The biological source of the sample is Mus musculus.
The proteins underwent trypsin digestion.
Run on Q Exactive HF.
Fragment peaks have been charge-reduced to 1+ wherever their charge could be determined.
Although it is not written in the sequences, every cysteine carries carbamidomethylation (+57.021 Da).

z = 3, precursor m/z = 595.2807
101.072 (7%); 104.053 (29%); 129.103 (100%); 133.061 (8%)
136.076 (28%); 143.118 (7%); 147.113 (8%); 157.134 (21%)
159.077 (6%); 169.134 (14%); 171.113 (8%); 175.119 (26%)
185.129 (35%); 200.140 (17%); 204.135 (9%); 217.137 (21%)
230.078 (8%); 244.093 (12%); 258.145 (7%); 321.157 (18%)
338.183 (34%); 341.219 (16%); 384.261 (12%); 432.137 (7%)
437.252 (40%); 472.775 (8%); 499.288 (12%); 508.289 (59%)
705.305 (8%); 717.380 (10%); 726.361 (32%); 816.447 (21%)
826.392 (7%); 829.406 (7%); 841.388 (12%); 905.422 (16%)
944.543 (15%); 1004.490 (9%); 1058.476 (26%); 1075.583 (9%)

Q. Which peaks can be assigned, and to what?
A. 175.12 = y1 +R; 338.18 = y2 +Y; 437.25 = y3 +V; 508.29 = y4 +A; 726.36 = y6 +MS; 841.39 = y7 +D; 200.14 = b2 +AK; 384.26 = b4 +AL; 499.29 = b5 +D; 829.41 = b8 +QSD; 1058.48 = b10 +ND; 321.16 = y2-17; 143.12 = int(AV-28); 157.13 = int(AL-28); 159.08 = int(SA); 171.11 = int(AV); 185.13 = int(AL); 230.08 = int(DN); 244.09 = int(DQ); 258.15 = int(SAV); 432.14 = int(SDND); 101.07 = Imm-Q; 104.05 = Imm-M; 136.08 = Imm-Y

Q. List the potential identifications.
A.
1. AKALDQSDNDMSAVYR	99%